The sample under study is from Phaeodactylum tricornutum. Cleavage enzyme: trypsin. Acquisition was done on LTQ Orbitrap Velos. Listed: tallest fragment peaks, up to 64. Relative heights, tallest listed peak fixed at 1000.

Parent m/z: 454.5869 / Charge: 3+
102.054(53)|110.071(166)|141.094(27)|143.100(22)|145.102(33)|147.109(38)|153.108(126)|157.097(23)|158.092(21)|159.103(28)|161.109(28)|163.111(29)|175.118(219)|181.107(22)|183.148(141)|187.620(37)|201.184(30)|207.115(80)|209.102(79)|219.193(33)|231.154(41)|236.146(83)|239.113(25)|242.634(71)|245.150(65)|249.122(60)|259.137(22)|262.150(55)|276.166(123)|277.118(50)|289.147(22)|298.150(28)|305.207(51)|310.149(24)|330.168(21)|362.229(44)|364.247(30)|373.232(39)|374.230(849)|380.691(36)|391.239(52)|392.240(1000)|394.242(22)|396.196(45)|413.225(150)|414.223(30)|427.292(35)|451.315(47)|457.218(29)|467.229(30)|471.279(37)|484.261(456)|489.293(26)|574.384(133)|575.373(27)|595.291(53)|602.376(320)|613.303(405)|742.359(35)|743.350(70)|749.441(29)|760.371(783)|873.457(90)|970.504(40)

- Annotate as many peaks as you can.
  110.07 [imm(H)]; 158.09 [y1-17]; 175.12 [y1]; 181.11 [AH-28 internal]; 207.12 [y3^2]; 209.10 [AH internal]; 239.11 [HT internal]; 242.63 [y4^2]; 249.12 [FQ(+0.98)-28 internal]; 259.14 [y2-17]; 276.17 [y2]; 277.12 [FQ(+0.98) internal]; 298.15 [y5-18^2]; 310.15 [AHT internal]; 364.25 [a1]; 380.69 [y6^2]; 392.24 [b1]; 396.20 [y3-17]; 413.23 [y3]; 467.23 [y4-17]; 471.28 [b2-18]; 484.26 [y4]; 489.29 [b2]; 574.38 [a3]; 595.29 [y5-18]; 602.38 [b3]; 613.30 [y5]; 742.36 [y6-18]; 743.35 [y6-17]; 749.44 [b4]; 760.37 [y6]; 873.46 [y7]; 970.50 [y8]

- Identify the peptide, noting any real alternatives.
  (+304.21)-SPIFQ(+0.98)AHTR (secure, 99%)

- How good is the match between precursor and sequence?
  Theoretical m/z 454.5875; mass error -1.3 ppm.

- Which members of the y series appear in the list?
  y1, y2, y3, y4, y5, y6, y7 and y8.

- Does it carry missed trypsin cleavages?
  The peptide contains none.

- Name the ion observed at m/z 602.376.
  m/z 602.376 = b3; the first 3 residues (SPI), charge 1+.